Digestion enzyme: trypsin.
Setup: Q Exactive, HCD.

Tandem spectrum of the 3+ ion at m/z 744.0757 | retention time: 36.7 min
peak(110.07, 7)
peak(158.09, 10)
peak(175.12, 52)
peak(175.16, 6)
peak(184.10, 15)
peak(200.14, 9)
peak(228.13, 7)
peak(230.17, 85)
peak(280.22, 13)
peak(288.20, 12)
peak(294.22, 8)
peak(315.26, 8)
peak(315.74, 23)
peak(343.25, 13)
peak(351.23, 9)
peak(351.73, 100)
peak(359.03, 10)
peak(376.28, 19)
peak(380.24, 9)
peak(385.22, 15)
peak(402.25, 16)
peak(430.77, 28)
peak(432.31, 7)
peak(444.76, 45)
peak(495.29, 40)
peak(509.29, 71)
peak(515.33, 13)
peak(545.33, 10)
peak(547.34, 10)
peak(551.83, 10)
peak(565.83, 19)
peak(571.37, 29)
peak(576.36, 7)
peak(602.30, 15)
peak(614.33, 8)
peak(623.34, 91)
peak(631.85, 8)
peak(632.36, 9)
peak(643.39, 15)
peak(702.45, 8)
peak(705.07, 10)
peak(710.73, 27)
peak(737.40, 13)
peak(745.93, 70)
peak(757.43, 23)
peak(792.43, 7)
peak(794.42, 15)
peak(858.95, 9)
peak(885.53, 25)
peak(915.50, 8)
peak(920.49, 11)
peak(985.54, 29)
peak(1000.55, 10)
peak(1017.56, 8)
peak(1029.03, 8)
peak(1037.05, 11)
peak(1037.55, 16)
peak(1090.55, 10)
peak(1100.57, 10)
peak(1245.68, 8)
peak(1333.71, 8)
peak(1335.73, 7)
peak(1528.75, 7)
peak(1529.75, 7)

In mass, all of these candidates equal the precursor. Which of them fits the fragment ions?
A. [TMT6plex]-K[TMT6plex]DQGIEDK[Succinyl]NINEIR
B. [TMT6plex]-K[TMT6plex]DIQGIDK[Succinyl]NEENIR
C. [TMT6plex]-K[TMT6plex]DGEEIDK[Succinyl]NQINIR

It is C, [TMT6plex]-K[TMT6plex]DGEEIDK[Succinyl]NQINIR.

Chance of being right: 90%
Interpreted peaks:
y1-NH3 158.09
y1 175.12
internal IN-CO 200.14
internal IN 228.13
cleaved tag 230.17
y2 288.20
b1++ 294.22
b2++ 351.73
b3++ 380.24
y3-NH3 385.22
y3 402.25
b4++ 444.76
b5++ 509.29
y4 515.33
b6++ 565.83
b7-H2O++ 614.33
b7++ 623.34
y5 643.39
b2 702.45
b8++ 737.40
y6 757.43
b9++ 794.42
y7 985.54
b5 1017.56
y8 1100.57
b7 1245.68
y12 1528.75
y12 isotope 1529.75